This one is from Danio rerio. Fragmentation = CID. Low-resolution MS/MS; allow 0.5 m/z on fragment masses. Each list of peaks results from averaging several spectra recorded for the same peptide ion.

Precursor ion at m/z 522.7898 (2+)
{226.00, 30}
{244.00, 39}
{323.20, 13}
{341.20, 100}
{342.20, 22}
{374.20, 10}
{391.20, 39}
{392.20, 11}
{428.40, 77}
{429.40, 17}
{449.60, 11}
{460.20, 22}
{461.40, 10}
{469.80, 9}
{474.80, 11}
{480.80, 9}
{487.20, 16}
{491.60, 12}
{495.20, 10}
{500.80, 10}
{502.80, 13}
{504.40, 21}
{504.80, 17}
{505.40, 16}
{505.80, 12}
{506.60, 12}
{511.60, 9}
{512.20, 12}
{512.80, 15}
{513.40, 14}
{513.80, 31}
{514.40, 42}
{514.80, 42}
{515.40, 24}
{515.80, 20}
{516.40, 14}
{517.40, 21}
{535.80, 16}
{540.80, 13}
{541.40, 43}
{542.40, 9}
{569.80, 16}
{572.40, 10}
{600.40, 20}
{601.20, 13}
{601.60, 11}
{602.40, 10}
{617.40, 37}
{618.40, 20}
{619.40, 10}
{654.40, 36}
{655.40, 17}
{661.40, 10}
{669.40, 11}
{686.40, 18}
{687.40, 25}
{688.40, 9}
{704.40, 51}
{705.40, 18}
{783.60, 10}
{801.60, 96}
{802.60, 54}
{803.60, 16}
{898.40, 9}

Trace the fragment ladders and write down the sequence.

The precursor sits at m/z 522.7898 with charge 2+, so the neutral mass is 1043.565 Da.

Reading the y ions from the C-terminus, with water plus a proton (19.018) as the start:
y ion 341.20: +322.18 = a stretch of undetermined residues
y ion 428.40: +87.20 = S
y ion 541.40: +113.00 = L/I
y ion 654.40: +113.00 = L/I
y ion 801.60: +147.20 = F
Taking the last y ion from MH+ leaves 242.97 = possibly D + K/Q, or E + N, or G + W, or R + S (order not shown)

b ladder from the N-terminus, baseline proton = 1.007:
b ion 391.20: +390.19 = a stretch of undetermined residues
b ion 504.40: +113.20 = L/I
b ion 617.40: +113.00 = L/I
b ion 704.40: +87.00 = S
b ion 898.40: +194.00 = possibly G + H, or P + P (order not shown)
From the final b ion to the whole peptide (MH+ minus water): 128.16 = K/Q

Partial sequence: [242.97]FLLS[194.00](K/Q). L stands for leucine or isoleucine, which have the same mass.

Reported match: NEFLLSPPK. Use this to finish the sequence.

NE accounts for the 242.97 gap (calc. 243.086).
PP accounts for the 194.00 gap (calc. 194.106).
Its calculated mass is 1043.565 Da, and the precursor gives 1043.565.

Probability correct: 99%
Fragment assignments: y3+ = 341.20, y7+ = 801.60, y4+ = 428.40, y7+ isotope = 802.60, b6+ = 704.40, y5+ = 541.40, b3+ = 391.20, b2+ or y2+ = 244.00, b5+ = 617.40, y6+ = 654.40, prec-H2O++ = 513.80, b6-NH3+ = 687.40, b4+ = 504.40, b5-NH3+ = 600.40, b5+ isotope = 618.40, b6-H2O+ = 686.40, b6+ isotope = 705.40, y4+ isotope = 429.40, y6+ isotope = 655.40, b4-NH3+ = 487.20, y3-H2O+ = 323.20, b3+ isotope = 392.20, b7-H2O+ or y7-H2O+ = 783.60, b3-NH3+ = 374.20, y5+ isotope = 542.40, b8+ = 898.40, b6-NH3+ isotope = 688.40